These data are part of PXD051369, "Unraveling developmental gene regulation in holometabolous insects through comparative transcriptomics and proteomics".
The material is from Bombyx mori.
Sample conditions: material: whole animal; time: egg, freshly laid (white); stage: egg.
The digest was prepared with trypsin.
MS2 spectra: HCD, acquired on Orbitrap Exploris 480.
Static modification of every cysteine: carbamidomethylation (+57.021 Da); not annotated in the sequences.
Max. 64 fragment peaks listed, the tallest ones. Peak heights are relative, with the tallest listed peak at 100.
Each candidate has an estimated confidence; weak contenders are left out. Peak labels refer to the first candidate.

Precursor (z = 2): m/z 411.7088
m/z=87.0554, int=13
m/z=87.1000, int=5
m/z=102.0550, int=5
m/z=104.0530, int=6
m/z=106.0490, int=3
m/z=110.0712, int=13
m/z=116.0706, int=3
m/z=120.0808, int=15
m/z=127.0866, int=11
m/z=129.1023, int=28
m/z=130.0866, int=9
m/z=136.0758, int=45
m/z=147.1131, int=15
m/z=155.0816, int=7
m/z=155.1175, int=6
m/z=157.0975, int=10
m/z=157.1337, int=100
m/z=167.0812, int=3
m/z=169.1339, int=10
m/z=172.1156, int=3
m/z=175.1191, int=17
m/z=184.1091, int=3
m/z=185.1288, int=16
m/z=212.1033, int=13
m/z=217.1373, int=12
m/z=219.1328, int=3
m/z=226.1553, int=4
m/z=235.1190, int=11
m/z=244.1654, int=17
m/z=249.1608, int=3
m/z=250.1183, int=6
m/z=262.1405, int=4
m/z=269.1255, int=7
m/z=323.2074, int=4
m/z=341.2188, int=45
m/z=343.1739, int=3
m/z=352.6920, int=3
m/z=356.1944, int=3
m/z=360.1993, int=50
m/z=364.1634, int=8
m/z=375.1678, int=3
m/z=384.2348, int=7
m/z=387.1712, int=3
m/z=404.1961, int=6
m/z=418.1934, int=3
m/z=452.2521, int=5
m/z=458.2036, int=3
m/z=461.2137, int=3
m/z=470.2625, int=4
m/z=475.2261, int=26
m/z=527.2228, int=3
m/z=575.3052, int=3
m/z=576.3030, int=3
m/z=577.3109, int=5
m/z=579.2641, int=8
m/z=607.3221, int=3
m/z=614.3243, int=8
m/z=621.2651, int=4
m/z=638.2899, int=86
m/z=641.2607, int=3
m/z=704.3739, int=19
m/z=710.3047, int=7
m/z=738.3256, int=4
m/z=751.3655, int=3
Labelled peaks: 136.0758: immonium Y | 157.1337: a2 | 175.1191: y1 | 185.1288: b2 | 343.1739: y3-NH3 | 360.1993: y3 | 458.2036: y4-NH3 | 475.2261: y4 | 621.2651: y5-NH3 | 638.2899: y5
Ranking:
#1 AIYDGQR 99%
Elemental formula: C35H55N11O12
Theoretical neutral mass: 821.4032 Da
Mass error: -0.1 ppm
Intensity explained: 46%
Observed mass: 821.403 Da
Residues whose order the peaks leave open: A1-I2, G5-Q6
Probably co-isolated: VGPNYPHEPPK [z=3] - 147.1131: y1 | 157.0975: b2 | 244.1654: y2 | 341.2188: y3 | 470.2625: y4 | 607.3221: y5 | 704.3739: y6